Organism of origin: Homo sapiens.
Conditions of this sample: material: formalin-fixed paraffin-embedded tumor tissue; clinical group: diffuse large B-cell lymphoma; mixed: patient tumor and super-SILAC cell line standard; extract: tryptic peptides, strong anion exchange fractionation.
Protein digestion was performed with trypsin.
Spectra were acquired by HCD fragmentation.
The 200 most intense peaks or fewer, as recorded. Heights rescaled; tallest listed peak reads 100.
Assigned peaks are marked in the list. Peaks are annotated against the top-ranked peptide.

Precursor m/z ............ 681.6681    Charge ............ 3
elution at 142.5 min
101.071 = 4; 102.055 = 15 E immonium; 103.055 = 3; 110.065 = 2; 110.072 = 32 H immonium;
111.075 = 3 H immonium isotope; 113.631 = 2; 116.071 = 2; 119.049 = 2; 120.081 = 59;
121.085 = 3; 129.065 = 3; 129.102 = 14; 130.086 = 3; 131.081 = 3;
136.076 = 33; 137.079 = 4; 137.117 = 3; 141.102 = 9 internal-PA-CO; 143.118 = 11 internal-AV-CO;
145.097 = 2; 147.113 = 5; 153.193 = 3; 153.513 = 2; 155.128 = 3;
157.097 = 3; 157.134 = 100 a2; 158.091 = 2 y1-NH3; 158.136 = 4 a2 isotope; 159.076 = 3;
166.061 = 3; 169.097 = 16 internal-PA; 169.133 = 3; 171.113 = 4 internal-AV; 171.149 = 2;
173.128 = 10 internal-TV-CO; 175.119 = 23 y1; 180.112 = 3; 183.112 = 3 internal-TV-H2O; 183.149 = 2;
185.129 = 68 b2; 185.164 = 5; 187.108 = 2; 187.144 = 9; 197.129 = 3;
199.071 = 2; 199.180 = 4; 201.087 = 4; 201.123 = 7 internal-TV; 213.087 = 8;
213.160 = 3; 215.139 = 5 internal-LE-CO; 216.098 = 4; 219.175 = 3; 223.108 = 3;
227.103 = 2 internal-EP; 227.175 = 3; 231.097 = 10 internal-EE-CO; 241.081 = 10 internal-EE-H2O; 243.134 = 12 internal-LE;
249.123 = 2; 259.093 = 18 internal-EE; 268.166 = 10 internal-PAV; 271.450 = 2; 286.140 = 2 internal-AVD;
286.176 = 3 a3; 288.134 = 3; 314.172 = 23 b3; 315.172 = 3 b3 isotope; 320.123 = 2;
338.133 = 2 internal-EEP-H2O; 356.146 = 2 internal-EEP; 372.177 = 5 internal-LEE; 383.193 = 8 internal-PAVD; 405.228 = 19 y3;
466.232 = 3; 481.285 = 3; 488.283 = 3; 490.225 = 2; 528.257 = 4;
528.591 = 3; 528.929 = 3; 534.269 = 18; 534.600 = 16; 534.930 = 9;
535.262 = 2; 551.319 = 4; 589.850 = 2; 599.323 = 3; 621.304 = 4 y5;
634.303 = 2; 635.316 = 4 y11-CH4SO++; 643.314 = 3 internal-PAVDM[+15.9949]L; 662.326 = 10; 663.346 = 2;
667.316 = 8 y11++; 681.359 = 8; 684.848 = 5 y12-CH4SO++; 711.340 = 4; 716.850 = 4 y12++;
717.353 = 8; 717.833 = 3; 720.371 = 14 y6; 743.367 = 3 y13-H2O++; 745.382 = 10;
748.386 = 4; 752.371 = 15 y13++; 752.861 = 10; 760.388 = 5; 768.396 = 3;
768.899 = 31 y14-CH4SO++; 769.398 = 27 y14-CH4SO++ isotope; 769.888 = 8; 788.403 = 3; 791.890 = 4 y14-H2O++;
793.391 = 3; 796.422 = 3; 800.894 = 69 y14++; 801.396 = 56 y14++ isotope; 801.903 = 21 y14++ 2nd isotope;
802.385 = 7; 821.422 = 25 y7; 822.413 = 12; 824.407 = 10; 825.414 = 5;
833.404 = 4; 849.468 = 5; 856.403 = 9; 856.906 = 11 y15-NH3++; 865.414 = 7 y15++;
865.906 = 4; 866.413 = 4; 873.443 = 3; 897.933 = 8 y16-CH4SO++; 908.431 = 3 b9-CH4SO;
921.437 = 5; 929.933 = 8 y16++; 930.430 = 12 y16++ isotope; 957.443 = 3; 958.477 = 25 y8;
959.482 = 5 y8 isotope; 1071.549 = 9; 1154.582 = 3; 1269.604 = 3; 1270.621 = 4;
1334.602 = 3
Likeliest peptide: ALEEPAVDM[+15.9949]LHTVTDMVR [99%]
Chemical formula: C86H143N23O30S2
Calculated monoisotopic mass: 2041.9813 Da
Share of listed intensity explained: 63%
Bond coverage: 12 of 17
From protein: Interferon-induced GTP-binding protein Mx1 (MX1, P20591)
Organism: Homo sapiens
Precursor neutral mass: 2041.982 Da